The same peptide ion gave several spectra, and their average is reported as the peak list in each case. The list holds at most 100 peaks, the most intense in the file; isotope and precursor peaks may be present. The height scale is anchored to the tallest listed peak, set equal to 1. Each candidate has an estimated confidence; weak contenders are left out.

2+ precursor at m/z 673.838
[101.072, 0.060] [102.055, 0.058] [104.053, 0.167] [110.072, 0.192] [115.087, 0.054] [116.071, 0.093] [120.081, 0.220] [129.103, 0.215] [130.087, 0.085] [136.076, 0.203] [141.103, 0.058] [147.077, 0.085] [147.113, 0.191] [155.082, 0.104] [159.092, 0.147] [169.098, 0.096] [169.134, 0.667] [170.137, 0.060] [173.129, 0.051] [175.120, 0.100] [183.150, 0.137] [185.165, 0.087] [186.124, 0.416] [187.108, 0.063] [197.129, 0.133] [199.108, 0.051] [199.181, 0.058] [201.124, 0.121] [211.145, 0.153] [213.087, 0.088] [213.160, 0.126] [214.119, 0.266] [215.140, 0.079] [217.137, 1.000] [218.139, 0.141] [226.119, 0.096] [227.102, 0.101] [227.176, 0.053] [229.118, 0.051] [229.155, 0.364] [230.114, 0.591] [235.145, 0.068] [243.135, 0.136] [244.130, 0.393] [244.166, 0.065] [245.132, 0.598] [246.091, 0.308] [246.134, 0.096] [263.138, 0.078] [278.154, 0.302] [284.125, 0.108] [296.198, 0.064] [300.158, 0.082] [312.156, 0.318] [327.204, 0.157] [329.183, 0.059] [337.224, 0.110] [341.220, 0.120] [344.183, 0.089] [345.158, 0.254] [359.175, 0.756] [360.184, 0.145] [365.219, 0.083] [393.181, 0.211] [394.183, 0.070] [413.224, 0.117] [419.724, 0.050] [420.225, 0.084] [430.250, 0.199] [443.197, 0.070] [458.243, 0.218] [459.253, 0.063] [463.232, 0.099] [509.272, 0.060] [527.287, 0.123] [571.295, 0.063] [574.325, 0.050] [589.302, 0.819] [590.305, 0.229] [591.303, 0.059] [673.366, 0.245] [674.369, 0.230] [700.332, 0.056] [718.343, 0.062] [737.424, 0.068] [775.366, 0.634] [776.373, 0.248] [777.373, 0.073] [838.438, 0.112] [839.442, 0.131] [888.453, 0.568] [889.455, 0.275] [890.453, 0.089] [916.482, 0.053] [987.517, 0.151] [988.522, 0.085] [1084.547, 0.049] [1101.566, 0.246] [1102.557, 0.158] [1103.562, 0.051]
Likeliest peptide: IMN[+0.9840]VLGEPVDMK [confident]
Formula: C58H99N13O19S2
Monoisotopic mass: 1345.6622 Da
Matched intensity: 40%
Backbone bonds with an ion: 9 of 11
Protein: ATP synthase subunit beta (atpD, P0ABB4)
Location: 88-99
Taxon: Escherichia coli
Assigned peaks: a2 217.14; y5 589.30; y7 775.37; b2 245.13; y8 888.45; int(PVD) 312.16; y2 278.15; y8 iso1 889.46; y7 iso1 776.37; y5 iso1 590.31; y1-H2O 129.10; y3 393.18; y1 147.11; immonium M 104.05; y9 987.52; a2 iso1 218.14; int(GEP) 284.13; b2 iso1 246.13; y8 iso2 890.45; y9 iso1 988.52; y1-NH3 130.09; int(LGE) 300.16; y7 iso2 777.37; int(PVDM) 443.20; y3 iso1 394.18; y5-H2O 571.30; y6 718.34; y5 iso2 591.30; immonium E 102.06; y6-H2O 700.33

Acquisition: Sample origin: Escherichia coli. Precursor fragmentation: HCD.